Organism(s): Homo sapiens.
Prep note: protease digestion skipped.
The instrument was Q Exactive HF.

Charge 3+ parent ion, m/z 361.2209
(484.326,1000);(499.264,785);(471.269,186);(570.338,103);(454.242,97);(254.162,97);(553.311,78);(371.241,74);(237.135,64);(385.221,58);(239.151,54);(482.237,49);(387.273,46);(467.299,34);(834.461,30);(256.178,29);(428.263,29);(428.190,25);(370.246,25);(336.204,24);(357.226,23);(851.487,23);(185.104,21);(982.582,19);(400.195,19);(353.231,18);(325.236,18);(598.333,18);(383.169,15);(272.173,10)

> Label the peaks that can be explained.
387.273 -> y3 +RVL, 484.326 -> y4 +P, 982.582 -> y8, 256.178 -> b2 +VR, 385.221 -> b3 +E, 499.264 -> b4 +N, 598.333 -> b5 +V, 851.487 -> b7 +PR, 370.246 -> y3-NH3, 467.299 -> y4-NH3, 239.151 -> b2-NH3, 482.237 -> b4-NH3, 834.461 -> b7-NH3, 357.226 -> a3, 471.269 -> a4, 570.338 -> a5, 254.162 -> int. PR, 353.231 -> int. VPR, 400.195 -> int. REN

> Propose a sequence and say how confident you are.
VRENVPRVL
ID confidence: 0.99

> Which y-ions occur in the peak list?
y3, y4 and y8.